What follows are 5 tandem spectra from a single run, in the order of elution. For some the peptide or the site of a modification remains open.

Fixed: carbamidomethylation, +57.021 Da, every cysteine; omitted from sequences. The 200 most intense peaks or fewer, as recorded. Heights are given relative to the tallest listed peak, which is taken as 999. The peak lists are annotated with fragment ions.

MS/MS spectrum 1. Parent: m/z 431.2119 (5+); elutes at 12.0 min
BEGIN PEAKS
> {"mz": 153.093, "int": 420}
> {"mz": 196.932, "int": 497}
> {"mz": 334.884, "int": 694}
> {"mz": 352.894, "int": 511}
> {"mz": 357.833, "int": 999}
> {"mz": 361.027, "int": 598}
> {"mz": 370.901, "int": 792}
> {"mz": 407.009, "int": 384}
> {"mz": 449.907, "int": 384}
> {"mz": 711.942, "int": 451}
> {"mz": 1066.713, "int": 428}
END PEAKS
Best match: not identified

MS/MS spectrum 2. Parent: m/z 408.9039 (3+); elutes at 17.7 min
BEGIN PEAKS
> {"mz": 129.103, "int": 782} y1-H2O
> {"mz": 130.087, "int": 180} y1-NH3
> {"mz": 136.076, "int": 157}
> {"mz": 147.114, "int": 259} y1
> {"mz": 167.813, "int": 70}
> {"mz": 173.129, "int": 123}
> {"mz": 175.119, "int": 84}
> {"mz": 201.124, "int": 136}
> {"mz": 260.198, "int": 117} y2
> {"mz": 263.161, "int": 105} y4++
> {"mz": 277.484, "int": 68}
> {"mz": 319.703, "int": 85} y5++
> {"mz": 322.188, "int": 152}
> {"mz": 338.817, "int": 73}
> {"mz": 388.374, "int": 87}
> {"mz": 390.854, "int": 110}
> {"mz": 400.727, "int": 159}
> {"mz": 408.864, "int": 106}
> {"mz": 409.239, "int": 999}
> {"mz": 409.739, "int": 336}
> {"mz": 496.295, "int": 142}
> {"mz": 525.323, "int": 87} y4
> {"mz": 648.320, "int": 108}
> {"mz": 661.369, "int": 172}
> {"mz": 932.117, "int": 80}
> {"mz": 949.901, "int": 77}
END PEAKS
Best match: KIETDIHQIK
Match confidence: fairly confident, 90%
Bond coverage: 4 of 9
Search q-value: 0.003
Order not shown by the fragments: K1-D5, H7-Q8

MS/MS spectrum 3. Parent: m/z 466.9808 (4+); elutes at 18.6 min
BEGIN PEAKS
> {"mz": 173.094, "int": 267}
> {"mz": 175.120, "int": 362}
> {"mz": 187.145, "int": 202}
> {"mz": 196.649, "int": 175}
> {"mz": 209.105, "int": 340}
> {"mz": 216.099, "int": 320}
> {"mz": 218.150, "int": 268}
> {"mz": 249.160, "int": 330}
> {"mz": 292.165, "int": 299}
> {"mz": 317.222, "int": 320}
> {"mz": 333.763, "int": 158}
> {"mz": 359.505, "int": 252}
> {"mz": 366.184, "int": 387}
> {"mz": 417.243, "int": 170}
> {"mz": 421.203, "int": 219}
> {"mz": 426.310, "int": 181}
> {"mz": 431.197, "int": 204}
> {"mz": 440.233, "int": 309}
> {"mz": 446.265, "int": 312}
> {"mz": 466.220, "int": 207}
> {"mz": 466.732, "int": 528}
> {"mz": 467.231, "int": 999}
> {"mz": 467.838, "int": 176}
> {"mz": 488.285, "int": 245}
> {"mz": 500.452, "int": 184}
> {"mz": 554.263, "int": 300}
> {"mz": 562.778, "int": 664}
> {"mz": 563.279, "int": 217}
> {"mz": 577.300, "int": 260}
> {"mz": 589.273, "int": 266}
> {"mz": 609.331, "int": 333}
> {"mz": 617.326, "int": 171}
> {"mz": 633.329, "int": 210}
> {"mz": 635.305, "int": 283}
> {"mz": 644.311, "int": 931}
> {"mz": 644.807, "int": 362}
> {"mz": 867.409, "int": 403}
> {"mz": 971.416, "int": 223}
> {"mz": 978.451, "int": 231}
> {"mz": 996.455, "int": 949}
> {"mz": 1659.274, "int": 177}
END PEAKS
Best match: unidentified

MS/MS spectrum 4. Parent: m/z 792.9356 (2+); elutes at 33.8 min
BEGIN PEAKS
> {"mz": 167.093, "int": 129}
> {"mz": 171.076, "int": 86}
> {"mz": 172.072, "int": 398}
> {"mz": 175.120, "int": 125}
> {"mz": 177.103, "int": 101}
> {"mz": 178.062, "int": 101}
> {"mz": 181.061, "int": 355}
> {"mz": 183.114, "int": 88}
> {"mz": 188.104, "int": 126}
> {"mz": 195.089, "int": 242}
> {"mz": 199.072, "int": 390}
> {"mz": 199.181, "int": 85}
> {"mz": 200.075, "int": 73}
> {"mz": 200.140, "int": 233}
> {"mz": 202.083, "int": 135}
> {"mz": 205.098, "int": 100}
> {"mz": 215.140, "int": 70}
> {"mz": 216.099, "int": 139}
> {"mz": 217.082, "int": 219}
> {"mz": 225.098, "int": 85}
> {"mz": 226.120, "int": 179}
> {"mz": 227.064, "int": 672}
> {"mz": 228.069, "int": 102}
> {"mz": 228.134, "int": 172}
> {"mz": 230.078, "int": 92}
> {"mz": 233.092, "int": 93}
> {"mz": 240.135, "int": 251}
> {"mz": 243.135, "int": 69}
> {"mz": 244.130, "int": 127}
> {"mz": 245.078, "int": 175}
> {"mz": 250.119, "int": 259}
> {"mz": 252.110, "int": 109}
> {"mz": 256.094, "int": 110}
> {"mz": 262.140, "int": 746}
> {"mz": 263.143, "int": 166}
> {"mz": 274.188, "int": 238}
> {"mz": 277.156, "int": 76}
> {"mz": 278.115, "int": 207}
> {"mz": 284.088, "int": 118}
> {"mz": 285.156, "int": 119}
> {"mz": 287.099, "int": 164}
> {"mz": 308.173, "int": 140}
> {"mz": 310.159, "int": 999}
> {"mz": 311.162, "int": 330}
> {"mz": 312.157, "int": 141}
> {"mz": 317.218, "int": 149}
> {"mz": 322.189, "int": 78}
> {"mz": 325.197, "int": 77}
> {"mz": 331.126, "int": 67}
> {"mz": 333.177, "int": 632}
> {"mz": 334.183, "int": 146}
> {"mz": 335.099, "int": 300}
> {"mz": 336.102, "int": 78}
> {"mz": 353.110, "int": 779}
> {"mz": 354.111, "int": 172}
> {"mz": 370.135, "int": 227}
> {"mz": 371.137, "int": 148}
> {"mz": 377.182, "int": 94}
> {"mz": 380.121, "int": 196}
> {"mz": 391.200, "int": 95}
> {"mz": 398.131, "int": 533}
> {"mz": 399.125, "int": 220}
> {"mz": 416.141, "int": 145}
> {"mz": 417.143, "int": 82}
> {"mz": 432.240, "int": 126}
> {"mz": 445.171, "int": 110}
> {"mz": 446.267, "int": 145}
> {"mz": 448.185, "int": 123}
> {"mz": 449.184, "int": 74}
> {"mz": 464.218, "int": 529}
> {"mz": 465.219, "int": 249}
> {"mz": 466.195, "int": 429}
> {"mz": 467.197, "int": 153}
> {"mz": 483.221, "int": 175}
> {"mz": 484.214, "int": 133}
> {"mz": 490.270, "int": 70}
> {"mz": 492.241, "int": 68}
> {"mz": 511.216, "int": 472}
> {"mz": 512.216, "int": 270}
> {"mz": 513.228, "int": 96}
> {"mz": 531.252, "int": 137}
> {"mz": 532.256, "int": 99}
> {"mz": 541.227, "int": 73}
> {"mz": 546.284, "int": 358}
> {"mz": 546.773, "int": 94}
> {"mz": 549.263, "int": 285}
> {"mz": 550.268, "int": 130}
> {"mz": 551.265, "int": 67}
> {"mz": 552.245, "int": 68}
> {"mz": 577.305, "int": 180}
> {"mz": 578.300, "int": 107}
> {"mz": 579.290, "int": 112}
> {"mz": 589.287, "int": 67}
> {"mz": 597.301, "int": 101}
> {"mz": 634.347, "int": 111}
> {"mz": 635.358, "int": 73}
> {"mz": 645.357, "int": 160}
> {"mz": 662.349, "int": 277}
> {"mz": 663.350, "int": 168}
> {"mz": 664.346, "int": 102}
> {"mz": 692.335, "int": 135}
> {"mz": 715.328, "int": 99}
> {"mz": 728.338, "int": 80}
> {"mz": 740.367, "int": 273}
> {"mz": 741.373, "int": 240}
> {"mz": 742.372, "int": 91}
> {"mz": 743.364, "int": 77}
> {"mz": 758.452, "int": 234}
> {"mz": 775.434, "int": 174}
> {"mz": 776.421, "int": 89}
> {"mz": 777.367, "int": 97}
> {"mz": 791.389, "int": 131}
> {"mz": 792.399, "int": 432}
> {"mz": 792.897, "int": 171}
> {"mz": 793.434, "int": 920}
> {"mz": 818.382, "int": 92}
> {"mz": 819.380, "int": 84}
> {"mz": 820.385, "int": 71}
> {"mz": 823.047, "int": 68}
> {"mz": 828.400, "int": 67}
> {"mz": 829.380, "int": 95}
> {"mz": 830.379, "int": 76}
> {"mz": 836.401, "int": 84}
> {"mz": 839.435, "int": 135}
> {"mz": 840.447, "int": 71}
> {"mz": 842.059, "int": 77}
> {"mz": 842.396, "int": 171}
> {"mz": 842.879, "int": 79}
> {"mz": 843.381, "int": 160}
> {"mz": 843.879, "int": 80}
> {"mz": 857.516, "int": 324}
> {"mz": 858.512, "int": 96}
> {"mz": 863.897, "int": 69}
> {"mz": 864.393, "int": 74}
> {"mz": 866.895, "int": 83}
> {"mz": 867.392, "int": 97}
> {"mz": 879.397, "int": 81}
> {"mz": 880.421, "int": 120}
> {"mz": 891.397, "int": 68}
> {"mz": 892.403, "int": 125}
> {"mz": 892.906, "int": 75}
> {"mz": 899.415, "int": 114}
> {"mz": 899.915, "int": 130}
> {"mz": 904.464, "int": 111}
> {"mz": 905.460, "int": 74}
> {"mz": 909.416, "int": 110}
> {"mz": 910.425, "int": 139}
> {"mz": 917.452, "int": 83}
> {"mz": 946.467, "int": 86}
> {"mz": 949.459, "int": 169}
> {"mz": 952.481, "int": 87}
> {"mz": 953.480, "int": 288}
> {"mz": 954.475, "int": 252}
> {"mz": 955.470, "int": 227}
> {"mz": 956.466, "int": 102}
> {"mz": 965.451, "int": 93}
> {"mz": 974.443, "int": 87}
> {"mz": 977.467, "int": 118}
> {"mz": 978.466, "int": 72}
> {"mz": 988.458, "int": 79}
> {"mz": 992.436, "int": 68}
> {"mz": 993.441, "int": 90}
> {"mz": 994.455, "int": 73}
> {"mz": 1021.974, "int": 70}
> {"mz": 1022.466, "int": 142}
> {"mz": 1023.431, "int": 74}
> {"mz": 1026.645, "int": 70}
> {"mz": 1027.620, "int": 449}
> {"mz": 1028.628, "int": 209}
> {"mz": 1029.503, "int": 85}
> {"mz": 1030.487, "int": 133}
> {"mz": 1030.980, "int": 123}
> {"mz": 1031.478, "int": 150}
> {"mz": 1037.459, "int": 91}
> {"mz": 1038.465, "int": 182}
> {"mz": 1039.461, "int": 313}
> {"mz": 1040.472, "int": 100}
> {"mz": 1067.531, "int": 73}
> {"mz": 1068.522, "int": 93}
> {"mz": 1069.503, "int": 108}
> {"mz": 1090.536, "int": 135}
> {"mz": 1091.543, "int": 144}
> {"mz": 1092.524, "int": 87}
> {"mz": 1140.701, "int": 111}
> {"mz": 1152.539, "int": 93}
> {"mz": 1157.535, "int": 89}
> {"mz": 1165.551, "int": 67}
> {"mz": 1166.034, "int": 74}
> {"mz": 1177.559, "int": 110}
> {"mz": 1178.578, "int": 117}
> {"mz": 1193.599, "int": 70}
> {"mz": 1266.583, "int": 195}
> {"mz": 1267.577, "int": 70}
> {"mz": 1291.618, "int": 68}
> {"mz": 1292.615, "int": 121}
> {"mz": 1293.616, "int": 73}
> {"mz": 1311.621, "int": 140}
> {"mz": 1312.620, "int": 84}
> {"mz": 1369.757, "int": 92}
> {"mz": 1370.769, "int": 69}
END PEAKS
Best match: unassigned

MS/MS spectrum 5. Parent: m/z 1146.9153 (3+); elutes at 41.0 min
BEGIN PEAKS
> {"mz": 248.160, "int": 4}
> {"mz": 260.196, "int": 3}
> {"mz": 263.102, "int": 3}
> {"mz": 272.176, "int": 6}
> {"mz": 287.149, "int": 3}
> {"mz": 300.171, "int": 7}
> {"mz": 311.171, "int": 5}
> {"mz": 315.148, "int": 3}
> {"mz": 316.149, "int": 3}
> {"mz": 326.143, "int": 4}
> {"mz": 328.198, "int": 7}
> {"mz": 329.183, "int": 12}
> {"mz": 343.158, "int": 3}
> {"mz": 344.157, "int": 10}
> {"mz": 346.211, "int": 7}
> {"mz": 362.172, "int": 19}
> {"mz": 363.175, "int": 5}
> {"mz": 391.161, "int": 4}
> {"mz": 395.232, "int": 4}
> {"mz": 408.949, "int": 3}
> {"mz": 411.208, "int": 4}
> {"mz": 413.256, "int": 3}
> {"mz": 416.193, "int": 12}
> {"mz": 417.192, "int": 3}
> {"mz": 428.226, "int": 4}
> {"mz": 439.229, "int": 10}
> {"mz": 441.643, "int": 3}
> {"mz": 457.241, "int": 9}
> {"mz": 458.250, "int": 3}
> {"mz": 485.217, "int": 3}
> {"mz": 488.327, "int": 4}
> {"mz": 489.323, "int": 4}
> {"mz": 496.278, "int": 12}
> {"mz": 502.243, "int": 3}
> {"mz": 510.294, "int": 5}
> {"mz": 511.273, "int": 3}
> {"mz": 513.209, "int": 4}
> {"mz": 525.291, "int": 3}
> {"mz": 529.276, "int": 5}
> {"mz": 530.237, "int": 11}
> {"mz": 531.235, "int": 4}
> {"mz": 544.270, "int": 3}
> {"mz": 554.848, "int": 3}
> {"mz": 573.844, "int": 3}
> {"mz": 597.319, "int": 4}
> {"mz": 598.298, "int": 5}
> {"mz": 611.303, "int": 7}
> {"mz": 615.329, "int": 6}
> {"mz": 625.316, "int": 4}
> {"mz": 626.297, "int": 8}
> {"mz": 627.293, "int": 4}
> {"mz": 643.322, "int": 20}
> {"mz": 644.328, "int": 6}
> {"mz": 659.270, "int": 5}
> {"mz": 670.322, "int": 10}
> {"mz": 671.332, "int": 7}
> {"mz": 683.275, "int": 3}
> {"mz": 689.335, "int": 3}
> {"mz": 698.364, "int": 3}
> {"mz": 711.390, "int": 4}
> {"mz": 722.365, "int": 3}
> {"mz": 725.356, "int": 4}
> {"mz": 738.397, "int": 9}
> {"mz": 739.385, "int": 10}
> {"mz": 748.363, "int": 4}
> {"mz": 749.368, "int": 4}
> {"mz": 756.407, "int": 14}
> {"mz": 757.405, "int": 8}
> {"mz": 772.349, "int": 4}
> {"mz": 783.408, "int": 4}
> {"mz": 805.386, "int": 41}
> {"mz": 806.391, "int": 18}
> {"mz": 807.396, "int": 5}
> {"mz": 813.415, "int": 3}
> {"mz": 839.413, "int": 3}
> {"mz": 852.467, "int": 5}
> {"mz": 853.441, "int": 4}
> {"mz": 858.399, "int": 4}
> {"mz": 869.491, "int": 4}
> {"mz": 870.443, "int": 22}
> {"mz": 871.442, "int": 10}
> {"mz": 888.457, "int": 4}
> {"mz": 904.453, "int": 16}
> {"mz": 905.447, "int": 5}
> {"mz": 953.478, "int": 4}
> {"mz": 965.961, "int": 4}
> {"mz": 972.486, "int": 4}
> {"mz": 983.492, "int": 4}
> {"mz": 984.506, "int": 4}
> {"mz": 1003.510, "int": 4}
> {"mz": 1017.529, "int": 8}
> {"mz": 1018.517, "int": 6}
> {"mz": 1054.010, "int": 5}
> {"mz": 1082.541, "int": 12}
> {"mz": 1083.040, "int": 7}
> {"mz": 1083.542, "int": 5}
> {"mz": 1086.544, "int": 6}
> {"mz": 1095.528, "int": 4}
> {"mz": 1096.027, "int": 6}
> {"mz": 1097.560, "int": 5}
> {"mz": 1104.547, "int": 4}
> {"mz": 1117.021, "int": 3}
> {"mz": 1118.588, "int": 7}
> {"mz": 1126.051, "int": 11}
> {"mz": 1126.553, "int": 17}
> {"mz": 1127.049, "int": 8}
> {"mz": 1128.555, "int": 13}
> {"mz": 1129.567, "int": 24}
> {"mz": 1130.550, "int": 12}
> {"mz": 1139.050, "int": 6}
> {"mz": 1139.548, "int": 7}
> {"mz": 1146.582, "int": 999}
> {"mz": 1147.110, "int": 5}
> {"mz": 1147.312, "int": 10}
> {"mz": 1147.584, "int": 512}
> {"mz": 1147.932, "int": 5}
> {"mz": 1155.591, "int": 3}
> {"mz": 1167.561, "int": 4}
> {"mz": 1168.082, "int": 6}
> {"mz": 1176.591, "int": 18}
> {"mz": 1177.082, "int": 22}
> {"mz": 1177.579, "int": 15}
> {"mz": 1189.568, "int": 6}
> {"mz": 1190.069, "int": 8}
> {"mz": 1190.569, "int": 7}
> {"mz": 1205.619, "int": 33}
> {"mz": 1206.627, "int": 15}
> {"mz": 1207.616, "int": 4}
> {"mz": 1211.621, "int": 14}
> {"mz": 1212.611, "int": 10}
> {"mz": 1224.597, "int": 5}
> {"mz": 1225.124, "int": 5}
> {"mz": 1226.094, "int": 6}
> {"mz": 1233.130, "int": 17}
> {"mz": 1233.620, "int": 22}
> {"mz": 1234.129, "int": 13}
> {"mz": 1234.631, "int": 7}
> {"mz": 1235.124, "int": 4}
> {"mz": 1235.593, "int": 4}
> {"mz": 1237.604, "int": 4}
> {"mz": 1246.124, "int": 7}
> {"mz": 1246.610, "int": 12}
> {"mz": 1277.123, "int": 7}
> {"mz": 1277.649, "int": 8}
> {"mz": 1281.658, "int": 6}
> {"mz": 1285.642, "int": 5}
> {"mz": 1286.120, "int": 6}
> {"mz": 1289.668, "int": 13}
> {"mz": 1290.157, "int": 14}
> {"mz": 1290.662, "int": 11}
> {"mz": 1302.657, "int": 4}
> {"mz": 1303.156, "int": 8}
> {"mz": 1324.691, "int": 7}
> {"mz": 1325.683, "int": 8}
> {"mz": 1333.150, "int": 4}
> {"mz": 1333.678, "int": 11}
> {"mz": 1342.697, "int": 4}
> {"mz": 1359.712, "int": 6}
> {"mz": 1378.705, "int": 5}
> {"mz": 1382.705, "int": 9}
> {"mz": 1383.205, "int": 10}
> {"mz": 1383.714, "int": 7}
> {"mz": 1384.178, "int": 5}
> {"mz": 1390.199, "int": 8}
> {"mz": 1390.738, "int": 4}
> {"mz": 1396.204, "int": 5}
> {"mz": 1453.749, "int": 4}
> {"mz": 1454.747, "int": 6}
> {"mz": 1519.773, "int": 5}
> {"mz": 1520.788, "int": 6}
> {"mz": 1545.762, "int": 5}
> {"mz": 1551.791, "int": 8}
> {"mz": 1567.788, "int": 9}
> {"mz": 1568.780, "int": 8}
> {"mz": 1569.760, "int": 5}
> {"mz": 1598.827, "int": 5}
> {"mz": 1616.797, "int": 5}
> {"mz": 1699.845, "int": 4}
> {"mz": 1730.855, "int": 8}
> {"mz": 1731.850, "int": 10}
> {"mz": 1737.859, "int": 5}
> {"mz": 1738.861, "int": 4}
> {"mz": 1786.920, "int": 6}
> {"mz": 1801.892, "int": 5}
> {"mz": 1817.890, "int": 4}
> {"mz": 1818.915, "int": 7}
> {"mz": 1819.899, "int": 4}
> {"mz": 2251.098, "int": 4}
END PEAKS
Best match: no reliable match

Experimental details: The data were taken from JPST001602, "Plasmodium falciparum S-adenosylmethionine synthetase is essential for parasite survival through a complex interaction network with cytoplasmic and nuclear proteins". Sample details: organism: Plasmodium falciparum; strain: NF54; extract: streptavidin pull-down of biotinylated proteins; method: nanoLC-MS/MS Orbitrap Exploris 480 DDA positive mode. Digestion: trypsin. Method used for fragmentation: HCD.